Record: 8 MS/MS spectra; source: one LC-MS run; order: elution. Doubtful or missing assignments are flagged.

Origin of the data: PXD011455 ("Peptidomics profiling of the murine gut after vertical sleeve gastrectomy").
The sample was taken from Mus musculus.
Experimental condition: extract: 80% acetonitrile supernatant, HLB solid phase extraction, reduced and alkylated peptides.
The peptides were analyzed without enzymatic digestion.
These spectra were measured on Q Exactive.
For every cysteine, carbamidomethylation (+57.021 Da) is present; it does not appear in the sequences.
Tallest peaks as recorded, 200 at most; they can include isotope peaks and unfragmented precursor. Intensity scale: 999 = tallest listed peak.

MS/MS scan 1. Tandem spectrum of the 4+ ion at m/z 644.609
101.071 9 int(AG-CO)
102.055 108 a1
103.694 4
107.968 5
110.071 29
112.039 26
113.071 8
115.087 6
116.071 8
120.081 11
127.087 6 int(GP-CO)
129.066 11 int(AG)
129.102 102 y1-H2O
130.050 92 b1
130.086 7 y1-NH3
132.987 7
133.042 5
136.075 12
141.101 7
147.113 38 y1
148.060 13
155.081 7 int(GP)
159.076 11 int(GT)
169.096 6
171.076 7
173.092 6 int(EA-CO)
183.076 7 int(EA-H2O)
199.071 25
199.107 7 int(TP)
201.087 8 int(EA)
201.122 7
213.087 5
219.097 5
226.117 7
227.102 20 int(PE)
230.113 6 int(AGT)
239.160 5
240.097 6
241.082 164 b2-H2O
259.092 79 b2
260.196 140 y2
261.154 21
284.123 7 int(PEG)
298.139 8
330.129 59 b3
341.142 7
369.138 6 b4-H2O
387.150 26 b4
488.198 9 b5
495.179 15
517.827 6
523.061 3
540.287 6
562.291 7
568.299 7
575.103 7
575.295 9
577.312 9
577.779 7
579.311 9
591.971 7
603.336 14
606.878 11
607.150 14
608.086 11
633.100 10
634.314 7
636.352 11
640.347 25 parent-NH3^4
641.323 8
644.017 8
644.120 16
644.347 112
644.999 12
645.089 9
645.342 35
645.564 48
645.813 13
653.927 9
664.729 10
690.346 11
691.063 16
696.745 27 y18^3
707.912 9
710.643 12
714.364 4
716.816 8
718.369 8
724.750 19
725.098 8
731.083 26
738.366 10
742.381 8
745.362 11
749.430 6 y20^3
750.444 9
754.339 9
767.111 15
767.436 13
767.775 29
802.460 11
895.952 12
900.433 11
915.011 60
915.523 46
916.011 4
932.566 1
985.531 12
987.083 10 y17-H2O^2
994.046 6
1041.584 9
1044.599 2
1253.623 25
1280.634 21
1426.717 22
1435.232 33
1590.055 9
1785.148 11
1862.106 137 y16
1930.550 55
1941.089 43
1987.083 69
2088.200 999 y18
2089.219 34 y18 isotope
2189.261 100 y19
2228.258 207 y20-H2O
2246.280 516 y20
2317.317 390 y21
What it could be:
1. [+42.0106]-SEAGTPEGPIKKKRPPVKEEDLK, fairly high
Mods: acetylation on the N-terminus; Monoisotopic mass: 2574.4017 Da; Protein match: Musculoskeletal embryonic nuclear protein 1 (Mustn1, Q99JI1); Organism: Mus musculus

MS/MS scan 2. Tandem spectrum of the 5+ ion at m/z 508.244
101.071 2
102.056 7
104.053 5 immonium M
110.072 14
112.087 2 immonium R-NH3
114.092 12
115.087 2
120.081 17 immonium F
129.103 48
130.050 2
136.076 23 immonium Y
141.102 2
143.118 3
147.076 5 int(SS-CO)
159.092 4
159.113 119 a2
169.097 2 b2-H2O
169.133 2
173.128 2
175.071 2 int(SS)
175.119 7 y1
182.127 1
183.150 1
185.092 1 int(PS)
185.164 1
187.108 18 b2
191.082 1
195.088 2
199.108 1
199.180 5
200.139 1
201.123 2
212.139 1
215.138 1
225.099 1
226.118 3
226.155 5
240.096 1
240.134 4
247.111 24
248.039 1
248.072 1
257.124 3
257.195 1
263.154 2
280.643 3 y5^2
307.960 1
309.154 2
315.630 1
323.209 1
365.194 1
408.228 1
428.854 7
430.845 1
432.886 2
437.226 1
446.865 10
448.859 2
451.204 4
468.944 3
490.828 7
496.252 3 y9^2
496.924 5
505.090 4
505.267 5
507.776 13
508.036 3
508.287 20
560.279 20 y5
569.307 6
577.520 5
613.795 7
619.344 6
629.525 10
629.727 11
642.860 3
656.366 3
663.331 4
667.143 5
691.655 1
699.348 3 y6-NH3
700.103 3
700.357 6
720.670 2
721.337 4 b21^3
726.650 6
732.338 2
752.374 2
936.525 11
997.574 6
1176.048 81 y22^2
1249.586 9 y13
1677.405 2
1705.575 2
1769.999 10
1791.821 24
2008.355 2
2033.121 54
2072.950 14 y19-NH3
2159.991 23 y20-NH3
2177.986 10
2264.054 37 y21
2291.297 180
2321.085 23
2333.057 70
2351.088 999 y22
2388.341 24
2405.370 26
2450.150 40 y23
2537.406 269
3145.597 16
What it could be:
1. SVSSSSYRRMFGGSGTSSRPSSNR, low

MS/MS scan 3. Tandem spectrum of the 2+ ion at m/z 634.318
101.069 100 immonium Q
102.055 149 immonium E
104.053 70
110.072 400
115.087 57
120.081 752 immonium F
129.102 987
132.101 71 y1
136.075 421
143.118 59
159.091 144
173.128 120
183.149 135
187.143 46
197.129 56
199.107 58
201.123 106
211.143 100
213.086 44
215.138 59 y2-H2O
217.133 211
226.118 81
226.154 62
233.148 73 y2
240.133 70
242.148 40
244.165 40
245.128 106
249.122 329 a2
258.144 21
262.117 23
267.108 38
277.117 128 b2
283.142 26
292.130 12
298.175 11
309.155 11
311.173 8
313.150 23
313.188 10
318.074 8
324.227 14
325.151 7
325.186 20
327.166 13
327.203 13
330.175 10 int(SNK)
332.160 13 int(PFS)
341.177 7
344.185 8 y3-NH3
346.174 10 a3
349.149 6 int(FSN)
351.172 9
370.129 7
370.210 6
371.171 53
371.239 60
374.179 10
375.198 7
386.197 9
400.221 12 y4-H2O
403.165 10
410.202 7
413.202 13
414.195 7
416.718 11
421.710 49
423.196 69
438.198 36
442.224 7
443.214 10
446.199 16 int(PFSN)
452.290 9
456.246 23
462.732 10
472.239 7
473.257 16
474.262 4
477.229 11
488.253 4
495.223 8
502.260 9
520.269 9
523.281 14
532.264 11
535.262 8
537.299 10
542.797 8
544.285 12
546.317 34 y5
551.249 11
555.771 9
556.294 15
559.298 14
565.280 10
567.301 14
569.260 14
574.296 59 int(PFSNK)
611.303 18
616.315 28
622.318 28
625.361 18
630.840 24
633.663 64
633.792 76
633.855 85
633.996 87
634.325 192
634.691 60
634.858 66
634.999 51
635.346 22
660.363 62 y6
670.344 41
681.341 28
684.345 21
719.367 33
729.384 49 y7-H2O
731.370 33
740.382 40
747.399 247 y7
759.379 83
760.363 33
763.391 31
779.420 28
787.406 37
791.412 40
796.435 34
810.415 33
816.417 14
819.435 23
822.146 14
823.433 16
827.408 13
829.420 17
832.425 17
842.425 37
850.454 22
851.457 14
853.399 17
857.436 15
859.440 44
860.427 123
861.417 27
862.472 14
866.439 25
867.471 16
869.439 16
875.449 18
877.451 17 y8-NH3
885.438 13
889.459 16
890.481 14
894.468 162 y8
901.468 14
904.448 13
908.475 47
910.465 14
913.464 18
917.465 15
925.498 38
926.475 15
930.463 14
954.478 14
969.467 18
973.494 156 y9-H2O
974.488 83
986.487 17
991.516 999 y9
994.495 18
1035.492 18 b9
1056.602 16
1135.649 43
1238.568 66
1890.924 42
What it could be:
1. FEPFSNKGQTL, high
Mods: none; Monoisotopic mass: 1266.6245 Da; Protein match: Calreticulin (Calr, P14211); Organism: Mus musculus

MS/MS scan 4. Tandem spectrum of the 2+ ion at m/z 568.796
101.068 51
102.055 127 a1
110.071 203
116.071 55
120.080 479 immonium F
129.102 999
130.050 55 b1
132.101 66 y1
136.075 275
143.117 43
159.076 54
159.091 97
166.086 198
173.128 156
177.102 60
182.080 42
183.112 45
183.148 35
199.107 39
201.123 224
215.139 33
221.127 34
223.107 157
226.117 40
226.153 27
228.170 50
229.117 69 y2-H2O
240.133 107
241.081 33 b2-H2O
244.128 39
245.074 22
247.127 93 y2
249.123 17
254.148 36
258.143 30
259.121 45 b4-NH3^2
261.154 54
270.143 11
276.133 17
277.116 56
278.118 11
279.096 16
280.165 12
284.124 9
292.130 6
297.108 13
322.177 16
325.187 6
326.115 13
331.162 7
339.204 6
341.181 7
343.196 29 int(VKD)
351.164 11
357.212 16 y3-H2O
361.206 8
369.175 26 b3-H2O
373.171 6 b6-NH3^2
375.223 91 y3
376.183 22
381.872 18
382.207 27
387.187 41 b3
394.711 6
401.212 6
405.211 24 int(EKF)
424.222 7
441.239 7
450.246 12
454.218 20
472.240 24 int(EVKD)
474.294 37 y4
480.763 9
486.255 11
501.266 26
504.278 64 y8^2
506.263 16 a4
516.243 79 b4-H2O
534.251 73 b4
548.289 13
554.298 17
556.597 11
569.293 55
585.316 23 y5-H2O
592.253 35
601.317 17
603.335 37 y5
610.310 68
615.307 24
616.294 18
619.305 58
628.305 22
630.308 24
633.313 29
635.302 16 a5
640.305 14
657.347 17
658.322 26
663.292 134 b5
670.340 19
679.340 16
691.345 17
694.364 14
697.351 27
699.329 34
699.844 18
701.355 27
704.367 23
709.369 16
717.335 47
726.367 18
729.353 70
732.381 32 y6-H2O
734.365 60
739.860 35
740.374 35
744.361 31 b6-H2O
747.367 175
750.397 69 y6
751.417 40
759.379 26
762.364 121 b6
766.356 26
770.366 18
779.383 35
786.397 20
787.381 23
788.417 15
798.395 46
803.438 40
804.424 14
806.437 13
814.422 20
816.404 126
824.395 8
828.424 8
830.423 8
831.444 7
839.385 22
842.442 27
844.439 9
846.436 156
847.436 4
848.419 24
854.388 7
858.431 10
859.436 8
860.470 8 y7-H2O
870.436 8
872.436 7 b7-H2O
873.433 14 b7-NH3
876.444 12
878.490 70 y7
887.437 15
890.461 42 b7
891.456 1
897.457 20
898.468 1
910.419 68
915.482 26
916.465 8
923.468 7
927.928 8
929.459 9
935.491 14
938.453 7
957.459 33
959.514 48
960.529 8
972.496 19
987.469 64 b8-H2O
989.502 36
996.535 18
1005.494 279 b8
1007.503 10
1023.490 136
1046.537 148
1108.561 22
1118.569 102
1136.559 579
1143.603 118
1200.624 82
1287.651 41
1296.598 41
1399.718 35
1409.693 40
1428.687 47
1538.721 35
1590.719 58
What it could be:
1. [+42.0106]-SEKFEVKDL, high
Mods: acetylation on the N-terminus; Monoisotopic mass: 1135.5761 Da; Protein match: Galectin-2 (Lgals2, Q9CQW5); Organism: Mus musculus

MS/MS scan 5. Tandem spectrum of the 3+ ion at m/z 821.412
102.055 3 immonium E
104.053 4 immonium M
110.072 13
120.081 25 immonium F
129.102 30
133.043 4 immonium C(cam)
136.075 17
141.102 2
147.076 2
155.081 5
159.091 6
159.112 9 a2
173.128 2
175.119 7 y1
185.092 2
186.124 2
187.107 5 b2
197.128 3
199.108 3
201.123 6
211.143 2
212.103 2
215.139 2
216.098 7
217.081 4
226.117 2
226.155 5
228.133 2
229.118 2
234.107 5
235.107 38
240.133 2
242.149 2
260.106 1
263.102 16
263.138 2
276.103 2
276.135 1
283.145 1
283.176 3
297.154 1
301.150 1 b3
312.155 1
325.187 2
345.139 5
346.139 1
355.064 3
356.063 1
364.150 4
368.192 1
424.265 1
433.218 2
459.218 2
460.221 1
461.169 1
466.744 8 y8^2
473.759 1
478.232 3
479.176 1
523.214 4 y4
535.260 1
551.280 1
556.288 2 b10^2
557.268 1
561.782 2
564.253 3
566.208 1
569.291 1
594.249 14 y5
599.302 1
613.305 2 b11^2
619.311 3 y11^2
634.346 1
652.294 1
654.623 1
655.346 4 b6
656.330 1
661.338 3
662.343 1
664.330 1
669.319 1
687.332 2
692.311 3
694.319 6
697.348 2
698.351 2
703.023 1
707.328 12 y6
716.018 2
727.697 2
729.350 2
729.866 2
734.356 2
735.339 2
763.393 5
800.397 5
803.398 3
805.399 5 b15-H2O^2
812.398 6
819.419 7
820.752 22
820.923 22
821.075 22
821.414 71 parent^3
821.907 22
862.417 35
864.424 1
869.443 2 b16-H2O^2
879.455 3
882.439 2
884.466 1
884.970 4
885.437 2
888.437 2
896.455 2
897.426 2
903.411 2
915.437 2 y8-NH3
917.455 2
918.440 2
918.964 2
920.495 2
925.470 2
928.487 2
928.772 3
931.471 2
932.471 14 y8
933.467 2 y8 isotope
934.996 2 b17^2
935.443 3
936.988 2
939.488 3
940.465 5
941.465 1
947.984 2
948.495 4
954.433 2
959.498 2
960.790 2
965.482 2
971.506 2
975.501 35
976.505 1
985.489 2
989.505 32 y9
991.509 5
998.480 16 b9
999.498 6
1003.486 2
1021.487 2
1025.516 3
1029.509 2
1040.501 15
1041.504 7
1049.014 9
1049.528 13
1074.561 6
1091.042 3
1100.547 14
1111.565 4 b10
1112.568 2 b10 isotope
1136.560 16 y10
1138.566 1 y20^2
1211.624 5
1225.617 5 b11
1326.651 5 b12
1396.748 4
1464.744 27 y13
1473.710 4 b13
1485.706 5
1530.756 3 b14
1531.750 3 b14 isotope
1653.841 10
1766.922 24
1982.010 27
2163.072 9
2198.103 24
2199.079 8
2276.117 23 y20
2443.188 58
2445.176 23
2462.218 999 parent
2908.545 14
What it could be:
1. SVNPTRVEDLNTFGPKIAGMCR, fairly high
Mods: only the fixed ones; Monoisotopic mass: 2461.2206 Da; Protein match: Gastrokine-1 (Gkn1, Q9CR36); Organism: Mus musculus

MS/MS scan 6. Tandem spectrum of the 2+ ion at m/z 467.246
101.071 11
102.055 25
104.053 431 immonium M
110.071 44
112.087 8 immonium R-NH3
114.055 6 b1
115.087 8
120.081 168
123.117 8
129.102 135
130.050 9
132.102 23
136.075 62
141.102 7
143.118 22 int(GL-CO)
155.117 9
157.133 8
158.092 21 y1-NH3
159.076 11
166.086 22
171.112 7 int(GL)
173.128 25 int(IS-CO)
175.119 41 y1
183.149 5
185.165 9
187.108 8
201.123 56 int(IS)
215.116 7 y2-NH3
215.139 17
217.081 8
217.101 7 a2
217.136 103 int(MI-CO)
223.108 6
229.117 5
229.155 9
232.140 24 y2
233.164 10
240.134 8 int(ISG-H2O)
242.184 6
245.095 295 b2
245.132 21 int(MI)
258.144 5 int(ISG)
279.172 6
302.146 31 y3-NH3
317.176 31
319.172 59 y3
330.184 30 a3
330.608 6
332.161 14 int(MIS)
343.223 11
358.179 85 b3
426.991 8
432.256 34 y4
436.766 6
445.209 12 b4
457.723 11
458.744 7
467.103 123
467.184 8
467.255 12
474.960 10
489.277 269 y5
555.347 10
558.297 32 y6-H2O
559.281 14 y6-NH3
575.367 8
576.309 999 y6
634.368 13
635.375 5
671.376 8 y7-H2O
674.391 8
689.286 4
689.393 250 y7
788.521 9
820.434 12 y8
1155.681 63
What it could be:
1. [+42.0106]-AMISGLSGR, high
Mods: acetylation on the N-terminus; Monoisotopic mass: 932.4750 Da

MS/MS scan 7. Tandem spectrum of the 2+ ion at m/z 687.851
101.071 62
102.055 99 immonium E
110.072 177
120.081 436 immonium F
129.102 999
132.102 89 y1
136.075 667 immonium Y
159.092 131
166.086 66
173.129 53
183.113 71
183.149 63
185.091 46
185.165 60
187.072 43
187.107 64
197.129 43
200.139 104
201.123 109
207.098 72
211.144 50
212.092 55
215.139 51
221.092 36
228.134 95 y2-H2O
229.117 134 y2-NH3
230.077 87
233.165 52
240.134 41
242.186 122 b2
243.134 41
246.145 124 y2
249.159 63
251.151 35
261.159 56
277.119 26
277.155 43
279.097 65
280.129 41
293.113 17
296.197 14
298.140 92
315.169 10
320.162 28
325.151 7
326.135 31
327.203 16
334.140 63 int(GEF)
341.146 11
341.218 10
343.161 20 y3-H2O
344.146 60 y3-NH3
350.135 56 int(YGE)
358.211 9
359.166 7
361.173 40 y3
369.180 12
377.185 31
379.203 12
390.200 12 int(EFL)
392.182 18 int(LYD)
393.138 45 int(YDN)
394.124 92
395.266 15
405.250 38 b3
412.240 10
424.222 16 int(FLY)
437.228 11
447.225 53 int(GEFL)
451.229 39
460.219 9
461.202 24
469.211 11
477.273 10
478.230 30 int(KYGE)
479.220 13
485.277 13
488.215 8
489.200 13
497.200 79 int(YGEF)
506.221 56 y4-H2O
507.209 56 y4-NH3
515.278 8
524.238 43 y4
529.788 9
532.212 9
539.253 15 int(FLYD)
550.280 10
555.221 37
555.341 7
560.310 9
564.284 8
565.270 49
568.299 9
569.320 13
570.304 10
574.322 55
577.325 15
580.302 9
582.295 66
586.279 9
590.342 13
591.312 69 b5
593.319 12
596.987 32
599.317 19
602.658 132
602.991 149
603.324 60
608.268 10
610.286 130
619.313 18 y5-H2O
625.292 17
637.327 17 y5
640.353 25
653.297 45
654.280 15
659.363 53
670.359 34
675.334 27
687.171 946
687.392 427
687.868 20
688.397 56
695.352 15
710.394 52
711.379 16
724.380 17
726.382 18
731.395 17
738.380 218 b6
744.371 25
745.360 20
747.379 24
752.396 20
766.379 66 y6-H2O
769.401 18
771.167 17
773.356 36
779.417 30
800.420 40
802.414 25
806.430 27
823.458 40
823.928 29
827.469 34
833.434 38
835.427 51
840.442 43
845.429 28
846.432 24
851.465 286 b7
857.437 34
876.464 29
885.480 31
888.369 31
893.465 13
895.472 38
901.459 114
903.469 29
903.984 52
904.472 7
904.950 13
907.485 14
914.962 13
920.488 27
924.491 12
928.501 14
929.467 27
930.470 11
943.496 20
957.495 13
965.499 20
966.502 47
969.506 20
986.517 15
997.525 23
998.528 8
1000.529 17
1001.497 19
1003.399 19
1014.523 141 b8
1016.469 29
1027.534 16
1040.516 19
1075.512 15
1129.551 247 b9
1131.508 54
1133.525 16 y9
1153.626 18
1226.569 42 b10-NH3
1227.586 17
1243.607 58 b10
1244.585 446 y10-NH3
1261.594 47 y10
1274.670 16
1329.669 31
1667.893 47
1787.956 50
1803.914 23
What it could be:
1. IKYGEFLYDNL, high
Mods: none; Monoisotopic mass: 1373.6867 Da; Protein match: Dolichyl-diphosphooligosaccharide--protein glycosyltransferase 48 kDa subunit (Ddost, O54734); Organism: Mus musculus

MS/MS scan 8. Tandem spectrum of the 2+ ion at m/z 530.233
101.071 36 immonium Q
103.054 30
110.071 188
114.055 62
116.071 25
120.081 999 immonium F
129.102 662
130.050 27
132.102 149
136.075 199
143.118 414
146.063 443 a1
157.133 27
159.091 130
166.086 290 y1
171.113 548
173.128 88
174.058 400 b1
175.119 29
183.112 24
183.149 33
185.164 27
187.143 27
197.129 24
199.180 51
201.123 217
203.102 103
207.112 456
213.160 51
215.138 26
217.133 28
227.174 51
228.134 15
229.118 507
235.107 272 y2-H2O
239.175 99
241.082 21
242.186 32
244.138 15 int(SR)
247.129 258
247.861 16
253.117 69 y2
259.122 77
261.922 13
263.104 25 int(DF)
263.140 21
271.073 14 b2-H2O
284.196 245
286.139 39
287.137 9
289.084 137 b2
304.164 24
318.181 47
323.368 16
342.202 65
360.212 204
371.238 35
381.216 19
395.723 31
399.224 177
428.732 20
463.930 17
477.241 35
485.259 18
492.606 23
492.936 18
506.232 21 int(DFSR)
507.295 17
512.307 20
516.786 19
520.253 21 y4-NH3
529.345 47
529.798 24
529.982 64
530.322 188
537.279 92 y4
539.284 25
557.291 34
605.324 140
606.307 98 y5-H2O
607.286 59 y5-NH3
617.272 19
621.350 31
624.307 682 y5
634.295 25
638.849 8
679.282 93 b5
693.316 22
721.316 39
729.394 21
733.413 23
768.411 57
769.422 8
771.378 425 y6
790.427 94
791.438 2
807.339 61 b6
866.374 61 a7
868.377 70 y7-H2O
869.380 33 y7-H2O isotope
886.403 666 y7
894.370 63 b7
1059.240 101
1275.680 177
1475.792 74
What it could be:
1. [+42.0106]-MDFSRQSF, high
Mods: acetylation on the N-terminus; Monoisotopic mass: 1058.4491 Da; Protein match: Keratin, type I cytoskeletal 20 (Krt20, Q9D312); Organism: Mus musculus